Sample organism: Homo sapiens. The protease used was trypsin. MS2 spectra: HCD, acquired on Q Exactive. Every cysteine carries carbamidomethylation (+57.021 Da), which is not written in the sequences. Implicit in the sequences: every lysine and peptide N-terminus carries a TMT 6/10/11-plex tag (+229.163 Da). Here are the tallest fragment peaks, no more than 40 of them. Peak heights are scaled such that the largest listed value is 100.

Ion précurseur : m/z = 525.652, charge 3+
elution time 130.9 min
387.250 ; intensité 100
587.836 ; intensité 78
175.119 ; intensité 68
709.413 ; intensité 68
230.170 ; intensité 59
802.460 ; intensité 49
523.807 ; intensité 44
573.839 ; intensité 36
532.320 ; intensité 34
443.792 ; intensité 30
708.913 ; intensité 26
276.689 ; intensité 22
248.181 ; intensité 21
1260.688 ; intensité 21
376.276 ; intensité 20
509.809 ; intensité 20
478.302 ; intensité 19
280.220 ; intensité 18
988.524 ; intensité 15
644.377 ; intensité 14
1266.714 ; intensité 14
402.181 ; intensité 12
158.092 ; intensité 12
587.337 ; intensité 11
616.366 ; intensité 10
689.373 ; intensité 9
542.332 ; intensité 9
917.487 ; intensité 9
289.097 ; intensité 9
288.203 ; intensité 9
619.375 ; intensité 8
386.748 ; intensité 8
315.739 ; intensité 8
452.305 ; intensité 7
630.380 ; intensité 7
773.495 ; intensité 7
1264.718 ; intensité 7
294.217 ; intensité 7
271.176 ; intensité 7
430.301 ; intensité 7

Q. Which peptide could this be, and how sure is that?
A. KADLCQLIR [very strong, 99%]

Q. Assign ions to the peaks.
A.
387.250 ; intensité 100 b3++
587.836 ; intensité 78 b6++
175.119 ; intensité 68 y1
709.413 ; intensité 68 unknown
230.170 ; intensité 59 whole tag
802.460 ; intensité 49 y6
523.807 ; intensité 44 b5++
573.839 ; intensité 36 unknown
532.320 ; intensité 34 unknown
443.792 ; intensité 30 b4++
708.913 ; intensité 26 unknown
276.689 ; intensité 22 unknown
248.181 ; intensité 21 unknown
1260.688 ; intensité 21 unknown
376.276 ; intensité 20 unknown
509.809 ; intensité 20 unknown
478.302 ; intensité 19 unknown
280.220 ; intensité 18 unknown
988.524 ; intensité 15 y8
644.377 ; intensité 14 b7++
1266.714 ; intensité 14 unknown
402.181 ; intensité 12 internal LCQ
158.092 ; intensité 12 y1-NH3
587.337 ; intensité 11 unknown
616.366 ; intensité 10 unknown
689.373 ; intensité 9 y5
542.332 ; intensité 9 unknown
917.487 ; intensité 9 y7
289.097 ; intensité 9 internal CQ
288.203 ; intensité 9 y2
619.375 ; intensité 8 unknown
386.748 ; intensité 8 unknown
315.739 ; intensité 8 unknown
452.305 ; intensité 7 unknown
630.380 ; intensité 7 unknown
773.495 ; intensité 7 b3
1264.718 ; intensité 7 unknown
294.217 ; intensité 7 b1++
271.176 ; intensité 7 y2-NH3
430.301 ; intensité 7 unknown

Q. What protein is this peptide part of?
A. Protein mono-ADP-ribosyltransferase PARP4 (PARP4, Q9UKK3), residues 346 to 354.

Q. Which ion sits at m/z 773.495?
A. m/z 773.495 is identified as b3, representing the first 3 residues (KAD), charge 1+.